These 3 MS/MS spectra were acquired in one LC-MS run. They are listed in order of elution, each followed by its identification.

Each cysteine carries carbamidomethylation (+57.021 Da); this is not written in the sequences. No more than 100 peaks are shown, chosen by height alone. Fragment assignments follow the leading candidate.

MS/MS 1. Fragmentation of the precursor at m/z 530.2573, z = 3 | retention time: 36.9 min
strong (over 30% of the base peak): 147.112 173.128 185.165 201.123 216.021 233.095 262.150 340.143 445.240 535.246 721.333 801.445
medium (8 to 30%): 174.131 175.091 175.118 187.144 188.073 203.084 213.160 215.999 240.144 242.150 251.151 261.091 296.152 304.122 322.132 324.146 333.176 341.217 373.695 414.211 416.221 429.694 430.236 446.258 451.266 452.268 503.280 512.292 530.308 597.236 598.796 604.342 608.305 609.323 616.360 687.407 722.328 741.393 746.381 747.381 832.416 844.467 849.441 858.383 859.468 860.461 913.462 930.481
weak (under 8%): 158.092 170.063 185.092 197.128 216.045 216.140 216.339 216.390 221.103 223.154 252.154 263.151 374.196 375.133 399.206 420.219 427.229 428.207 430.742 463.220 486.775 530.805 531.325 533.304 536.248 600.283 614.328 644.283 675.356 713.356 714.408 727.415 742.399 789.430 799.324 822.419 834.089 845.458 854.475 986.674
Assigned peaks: 175.12 = y1 +R, 420.22 = y4 +STG, 533.30 = y5 +L, 604.34 = y6 +A, 741.39 = y7 +H, 854.48 = y8 +L, 203.08 = b2 +MA, 158.09 = y1-NH3, 175.09 = a2, 742.40 = y7 isotope
Interpretation: MAASNMELHALSTGR (confidence 90%)
Modifications: none
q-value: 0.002
Measured neutral mass: 1587.750 Da

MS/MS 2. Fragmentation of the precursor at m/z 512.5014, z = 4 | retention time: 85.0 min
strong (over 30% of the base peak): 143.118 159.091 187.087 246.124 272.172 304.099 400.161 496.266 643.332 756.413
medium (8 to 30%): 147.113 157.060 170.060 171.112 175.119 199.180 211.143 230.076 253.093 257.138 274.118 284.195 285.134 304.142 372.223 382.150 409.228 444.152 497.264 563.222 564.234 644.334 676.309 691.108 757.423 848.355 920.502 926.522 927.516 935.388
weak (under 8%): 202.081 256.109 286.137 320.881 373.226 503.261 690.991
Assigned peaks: 175.12 = y1 +R, 272.17 = y2 +P, 409.23 = y3 +H, 496.27 = y4 +S, 643.33 = y5 +F, 756.41 = y6 +L, 926.52 = y8 +GI, 285.13 = b2 +FH, 400.16 = b3 +D, 563.22 = b4 +Y, 676.31 = b5 +L, 848.36 = b7 +GD, 935.39 = b8 +S, 382.15 = b3-H2O, 257.14 = a2, 143.12 = int. LG-CO, 171.11 = int. LG, 246.12 = int. SW-CO, 253.09 = int. HD, 256.11 = int. SW-H2O, 274.12 = int. SW, 284.20 = int. GIL, 286.14 = int. LGD, 159.09 = imm. W, 644.33 = y5 isotope, 757.42 = y6 isotope
Interpretation: FHDYLGDSWGILFSHPR (confidence 99%)
Modifications: none
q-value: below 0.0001
Protein's organism: Bos taurus
Measured neutral mass: 2045.976 Da

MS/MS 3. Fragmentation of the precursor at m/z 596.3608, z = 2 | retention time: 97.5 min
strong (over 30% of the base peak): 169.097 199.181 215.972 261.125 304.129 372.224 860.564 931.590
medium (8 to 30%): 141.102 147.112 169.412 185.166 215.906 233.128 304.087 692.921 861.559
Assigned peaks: 147.11 = y1 +K, 860.56 = y7, 931.59 = y8 +A, 261.13 = b2 +YP, 233.13 = a2
Interpretation: YPAFILNLIK (confidence 90%)
Modifications: none
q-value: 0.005
Protein's organism: Bos taurus
Measured neutral mass: 1190.707 Da

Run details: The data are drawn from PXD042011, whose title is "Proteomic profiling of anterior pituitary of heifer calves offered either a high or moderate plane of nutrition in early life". The sample under study is from Bos taurus. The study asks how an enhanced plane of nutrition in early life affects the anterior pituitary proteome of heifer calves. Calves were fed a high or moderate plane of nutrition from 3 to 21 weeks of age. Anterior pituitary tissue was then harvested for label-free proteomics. Sample conditions: material: anterior pituitary; time: 21 weeks of age. Protease: trypsin. Fragment spectra were generated by HCD and measured on Q Exactive HF.